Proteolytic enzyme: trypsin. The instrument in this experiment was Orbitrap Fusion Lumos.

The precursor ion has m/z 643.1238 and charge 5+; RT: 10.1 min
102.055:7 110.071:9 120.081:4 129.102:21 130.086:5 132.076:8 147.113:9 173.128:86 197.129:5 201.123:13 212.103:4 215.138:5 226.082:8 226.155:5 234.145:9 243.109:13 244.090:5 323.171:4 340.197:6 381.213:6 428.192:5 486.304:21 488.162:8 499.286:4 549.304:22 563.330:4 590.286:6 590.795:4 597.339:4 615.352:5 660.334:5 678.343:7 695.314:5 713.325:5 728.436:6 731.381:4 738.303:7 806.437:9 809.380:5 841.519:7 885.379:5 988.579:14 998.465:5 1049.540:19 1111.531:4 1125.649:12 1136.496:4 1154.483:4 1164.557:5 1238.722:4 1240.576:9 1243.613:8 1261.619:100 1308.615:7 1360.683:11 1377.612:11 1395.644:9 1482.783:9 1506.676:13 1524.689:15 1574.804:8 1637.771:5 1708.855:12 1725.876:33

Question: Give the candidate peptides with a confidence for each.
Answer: NQKPKPENQDESELLTVPDGWKEPAFSK
Certainty: very high

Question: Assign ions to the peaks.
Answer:
y1 +K	147.113
y2 +S	234.145
y3 +F	381.213
y5 +PA	549.304
y6 +E	678.343
y7 +K	806.437
y9 +GW	1049.540
y10 +D	1164.557
y11 +P	1261.619
y12 +V	1360.683
y13++ +T	731.381
y14 +L	1574.804
b2 +NQ	243.109
b10++	590.286
b11 +E	1308.615
b12 +S	1395.644
b13 +E	1524.689
b14 +L	1637.771
y1-H2O	129.102
y1-NH3	130.086
y6-H2O	660.334
y11-H2O	1243.613
b2-NH3	226.082
b13-H2O	1506.676
internal TV-CO	173.128
internal VP	197.129
internal TV	201.123
internal LT	215.138
internal KP	226.155
internal EN	244.090
internal PDGWKE	713.325
Imm-E	102.055
Imm-F	120.081

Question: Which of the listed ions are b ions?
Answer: b2, b10, b11, b12, b13 and b14.